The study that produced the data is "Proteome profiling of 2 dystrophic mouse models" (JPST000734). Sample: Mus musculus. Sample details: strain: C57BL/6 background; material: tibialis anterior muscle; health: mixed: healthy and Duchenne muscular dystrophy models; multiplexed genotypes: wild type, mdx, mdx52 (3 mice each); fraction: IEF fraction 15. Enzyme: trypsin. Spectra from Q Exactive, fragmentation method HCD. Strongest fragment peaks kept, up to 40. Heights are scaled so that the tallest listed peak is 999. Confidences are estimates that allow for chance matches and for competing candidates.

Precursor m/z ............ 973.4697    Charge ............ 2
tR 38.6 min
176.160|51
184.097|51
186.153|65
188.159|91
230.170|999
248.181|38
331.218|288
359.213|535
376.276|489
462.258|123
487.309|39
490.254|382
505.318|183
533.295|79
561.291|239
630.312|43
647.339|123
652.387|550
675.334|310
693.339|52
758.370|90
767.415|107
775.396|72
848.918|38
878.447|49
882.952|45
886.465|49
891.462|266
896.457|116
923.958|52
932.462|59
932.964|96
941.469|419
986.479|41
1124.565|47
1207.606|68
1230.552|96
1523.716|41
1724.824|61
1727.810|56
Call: [TMT6plex]-EMANM[Oxidation]K[Succinyl]EDFEK[TMT6plex] - 0.90
Modified residues: a TMT 6/10/11-plex tag on the N-terminus, oxidation on M5, succinylation on K6 and a TMT 6/10/11-plex tag on K11
Chemical formula: C77[13C]8H134N16[15N]2O29S2
Calculated monoisotopic mass: 1944.9215 Da
Intensity explained: 82%
Bonds covered: 10 of 10
Protein match: Myosin-4 (Myh4, Q5SX39)
Residues: 852-862
Taxon: Mus musculus
Observed mass: 1944.925 Da
Order taken from the database: none
What each peak is: 230.170: cleaved tag | 652.387: y3 | 359.213: b1 | 376.276: y1 | 941.469: precursor-CH4SO++ | 490.254: b2 | 675.334: b4 | 331.218: a1 | 561.291: b3 | 505.318: y2 | 462.258: a2 | 647.339: a4 | 896.457: y5 | 767.415: y4 | 1230.552: b8-CH4SO | 758.370: b5-CH4SO | 533.295: a3 | 1207.606: y7-CH4SO | 878.447: y5-H2O | 1124.565: y6 | 1523.716: y10-CH4SO | 986.479: b6-CH4SO | 487.309: y2-H2O